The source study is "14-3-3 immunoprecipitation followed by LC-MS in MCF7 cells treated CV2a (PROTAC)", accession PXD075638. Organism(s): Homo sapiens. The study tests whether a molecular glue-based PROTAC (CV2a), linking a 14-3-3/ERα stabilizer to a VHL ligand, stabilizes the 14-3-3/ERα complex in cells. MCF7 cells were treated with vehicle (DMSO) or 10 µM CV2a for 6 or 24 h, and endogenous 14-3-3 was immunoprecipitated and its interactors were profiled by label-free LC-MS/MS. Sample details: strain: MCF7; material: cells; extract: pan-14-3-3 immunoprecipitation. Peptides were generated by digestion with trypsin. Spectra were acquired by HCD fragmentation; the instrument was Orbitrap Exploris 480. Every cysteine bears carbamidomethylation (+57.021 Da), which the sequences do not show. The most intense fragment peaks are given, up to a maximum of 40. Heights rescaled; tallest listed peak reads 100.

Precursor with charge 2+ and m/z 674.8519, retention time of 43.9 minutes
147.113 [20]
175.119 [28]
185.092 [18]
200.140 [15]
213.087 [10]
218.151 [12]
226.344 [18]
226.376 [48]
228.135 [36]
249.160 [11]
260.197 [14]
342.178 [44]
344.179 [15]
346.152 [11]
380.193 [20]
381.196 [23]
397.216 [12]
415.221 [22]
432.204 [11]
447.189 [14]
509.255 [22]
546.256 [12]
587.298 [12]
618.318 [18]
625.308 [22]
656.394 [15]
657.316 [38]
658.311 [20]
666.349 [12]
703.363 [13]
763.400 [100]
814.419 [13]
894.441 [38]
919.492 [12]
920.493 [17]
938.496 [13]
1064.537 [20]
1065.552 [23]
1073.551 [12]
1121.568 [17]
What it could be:
* INNLMPGYEVAK	near certain, 99%
Modifications: none
Molecular formula: C60H97N15O18S
Theoretical neutral mass: 1347.6857 Da
Mass error: +2.6 ppm
Backbone bonds with an ion: 7 of 11
Observed mass: 1347.689 Da
Fragment matches: y1 +K (147.11) | y2 +A (218.15) | y6 (666.35) | y7 +P (763.40) | y8 +M (894.44) | y10 +NL (1121.57) | b2 +IN (228.14) | b3 +N (342.18) | a2 (200.14) | internal-PGYE (447.19) | internal-PGYEV (546.26)